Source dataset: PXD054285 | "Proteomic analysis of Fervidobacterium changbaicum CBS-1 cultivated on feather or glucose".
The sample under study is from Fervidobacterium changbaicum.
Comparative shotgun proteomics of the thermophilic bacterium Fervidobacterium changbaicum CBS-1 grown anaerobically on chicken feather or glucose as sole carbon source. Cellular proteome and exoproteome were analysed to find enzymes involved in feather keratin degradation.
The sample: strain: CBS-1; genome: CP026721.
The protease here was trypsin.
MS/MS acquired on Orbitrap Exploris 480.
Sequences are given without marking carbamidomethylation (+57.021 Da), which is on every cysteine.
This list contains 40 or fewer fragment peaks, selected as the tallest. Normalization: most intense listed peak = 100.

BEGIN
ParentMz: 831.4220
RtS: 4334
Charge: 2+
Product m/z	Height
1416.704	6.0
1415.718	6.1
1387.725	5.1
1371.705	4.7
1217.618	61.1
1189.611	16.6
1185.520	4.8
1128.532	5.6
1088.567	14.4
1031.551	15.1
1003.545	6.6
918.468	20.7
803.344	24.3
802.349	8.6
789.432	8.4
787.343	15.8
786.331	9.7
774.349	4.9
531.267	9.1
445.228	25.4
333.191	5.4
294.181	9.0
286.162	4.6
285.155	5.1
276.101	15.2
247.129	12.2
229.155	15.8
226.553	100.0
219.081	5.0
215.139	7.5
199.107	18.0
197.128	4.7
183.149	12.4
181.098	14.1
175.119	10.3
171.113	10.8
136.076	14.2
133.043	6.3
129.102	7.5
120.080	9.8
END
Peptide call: VRYELQEIGEPTLD
Confidence: 0.90
Not ruled out: none
Molecular formula: C73H116N18O26; Monoisotopic mass: 1660.8308 Da; Share of listed intensity explained: 33%; Bonds covered: 6 of 13; Protein's organism: Fervidobacterium changbaicum
Annotated peaks: {"imm. Y": 136.08, "y_2": 247.13, "y_4": 445.23, "b_6": 789.43, "b_7": 918.47, "b_8": 1031.55, "b_9": 1088.57, "b_10": 1217.62, "a_12": 1387.73, "b_12": 1415.72}